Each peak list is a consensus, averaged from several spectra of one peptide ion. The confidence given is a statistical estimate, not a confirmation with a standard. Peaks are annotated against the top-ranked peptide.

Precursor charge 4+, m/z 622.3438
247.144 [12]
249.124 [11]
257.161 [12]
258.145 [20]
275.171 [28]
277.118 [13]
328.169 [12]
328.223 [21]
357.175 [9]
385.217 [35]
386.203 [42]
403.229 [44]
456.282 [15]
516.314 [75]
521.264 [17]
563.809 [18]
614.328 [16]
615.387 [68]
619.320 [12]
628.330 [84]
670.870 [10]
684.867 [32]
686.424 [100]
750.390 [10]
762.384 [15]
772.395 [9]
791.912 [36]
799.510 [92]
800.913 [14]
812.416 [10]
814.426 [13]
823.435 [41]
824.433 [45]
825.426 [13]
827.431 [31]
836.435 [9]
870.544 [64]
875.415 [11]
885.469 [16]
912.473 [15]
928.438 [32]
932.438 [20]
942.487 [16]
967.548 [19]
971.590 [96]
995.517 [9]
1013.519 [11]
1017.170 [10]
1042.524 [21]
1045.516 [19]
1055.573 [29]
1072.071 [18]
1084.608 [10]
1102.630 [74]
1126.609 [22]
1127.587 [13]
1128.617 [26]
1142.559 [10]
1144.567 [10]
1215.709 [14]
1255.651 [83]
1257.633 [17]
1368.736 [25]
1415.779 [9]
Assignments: {"686.424": "y6+", "971.590": "y9+", "799.510": "y7+", "628.330": "b13++", "1255.651": "b13+", "516.314": "y4+", "615.387": "y5+", "870.544": "y8+", "403.229": "y3+", "386.203": "y3-NH3+", "385.217": "y3-H2O+", "684.867": "b14++", "1055.573": "b11+", "275.171": "y2+", "1368.736": "b14+", "1126.609": "b12+", "328.223": "b3+", "258.145": "y2-NH3+", "563.809": "b12++", "885.469": "b9+", "942.487": "b10+", "456.282": "b5+", "814.426": "b8+", "257.161": "y2-H2O+", "619.320": "b13-H2O++", "357.175": "int LGAD"}
Interpretation: TLLGADDKAGIAEIM(ox)TALAVLQQK, high
Mods: oxidation on M15
Formula: C108H188N28O36S
Monoisotopic mass: 2485.3462 Da
Intensity explained: 61%
Cleavages seen: 17 of 23
Protein: Peptidase T (pepT, P29745)
Position in protein: 135-158

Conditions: In terms of species, the sample is from Escherichia coli. Fragmentation = HCD.